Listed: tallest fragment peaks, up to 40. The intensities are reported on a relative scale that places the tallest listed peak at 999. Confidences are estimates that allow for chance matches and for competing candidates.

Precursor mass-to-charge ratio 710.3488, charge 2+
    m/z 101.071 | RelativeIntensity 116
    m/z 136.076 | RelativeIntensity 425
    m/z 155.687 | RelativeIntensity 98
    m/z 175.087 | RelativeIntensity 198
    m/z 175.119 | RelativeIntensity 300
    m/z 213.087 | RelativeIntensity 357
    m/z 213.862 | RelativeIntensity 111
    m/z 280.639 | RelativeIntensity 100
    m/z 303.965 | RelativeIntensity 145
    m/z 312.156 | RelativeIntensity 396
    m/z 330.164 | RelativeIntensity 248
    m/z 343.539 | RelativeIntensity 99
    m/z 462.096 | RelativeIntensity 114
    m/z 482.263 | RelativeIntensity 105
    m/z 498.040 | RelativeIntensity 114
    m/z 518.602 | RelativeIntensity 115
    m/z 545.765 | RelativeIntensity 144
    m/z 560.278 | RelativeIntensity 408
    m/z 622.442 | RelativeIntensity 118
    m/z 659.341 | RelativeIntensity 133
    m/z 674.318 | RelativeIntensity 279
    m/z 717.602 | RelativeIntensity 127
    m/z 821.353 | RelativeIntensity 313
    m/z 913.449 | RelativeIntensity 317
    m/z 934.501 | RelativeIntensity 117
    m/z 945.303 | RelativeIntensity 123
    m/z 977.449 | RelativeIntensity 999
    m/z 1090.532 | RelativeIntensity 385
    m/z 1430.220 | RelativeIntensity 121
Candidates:
1. ETVLGVM(ox)NEQQR [99%]
Modified residues: oxidation on M7
Theoretical neutral mass: 1418.6824 Da
Precursor error: +0.5 ppm
Peaks accounted for: 175.12 [y1], 560.28 [y4], 674.32 [y5], 821.35 [y6], 977.45 [y8], 1090.53 [y9], 545.77 [y9²⁺], 330.16 [b3], 913.45 [y8-CH4SO], 213.09 [b2-H2O], 312.16 [b3-H2O], 482.26 [b5-H2O], 101.07 [imm Q]

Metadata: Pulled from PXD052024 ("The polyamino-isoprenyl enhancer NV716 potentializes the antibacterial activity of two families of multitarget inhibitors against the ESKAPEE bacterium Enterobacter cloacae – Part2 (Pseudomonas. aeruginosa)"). The sample was sourced from Pseudomonas aeruginosa BWHPSA046. The sample: strain: PAO1; material: total cell lysate; extract: streptavidin enrichment of desthiobiotin-clicked proteins. The digesting enzyme was trypsin. The instrument in this experiment was Q Exactive Plus. Where isotope peaks gave a fragment's charge, it was converted to its singly charged m/z.